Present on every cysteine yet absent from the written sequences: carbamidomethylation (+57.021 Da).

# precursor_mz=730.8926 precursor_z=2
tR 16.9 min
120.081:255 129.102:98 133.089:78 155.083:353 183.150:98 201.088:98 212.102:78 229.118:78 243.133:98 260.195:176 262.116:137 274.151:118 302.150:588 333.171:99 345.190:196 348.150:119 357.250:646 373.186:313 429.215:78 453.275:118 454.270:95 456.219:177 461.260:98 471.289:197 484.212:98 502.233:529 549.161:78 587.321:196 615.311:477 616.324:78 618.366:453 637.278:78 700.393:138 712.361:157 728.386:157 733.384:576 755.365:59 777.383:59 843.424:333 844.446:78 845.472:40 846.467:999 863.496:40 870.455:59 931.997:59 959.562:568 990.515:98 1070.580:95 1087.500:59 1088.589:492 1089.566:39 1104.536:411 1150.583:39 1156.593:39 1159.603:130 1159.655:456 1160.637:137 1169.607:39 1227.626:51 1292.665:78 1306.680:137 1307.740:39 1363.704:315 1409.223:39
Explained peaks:
y2 260.195
y3 357.250
y4 471.289
y5 618.366
y6 733.384
y7 846.467
y8 959.562
y9 1088.589
y10 1159.655
y11 1306.680
y12 1363.704
b2 155.083
b3 302.150
b4 373.186
b5 502.233
b6 615.311
b7 728.386
b8 843.424
b10 1104.536
y1-H2O 129.102
y4-NH3 454.270
y9-H2O 1070.580
b5-H2O 484.212
b10-NH3 1087.500
a3 274.151
a4 345.190
a6 587.321
AE internal 201.088
NP internal 212.102
ID internal 229.118
EL internal 243.133
FN internal 262.116
imm F 120.081
Likeliest peptide: PGFAELIDFNPIK (confidence 0.99)
Monoisotopic mass: 1459.7711 Da; Matched intensity: 80%; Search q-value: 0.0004; Measured neutral mass: 1459.771 Da

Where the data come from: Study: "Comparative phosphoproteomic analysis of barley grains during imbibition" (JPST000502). enzyme=trypsin. The instrument used was TripleTOF 5600.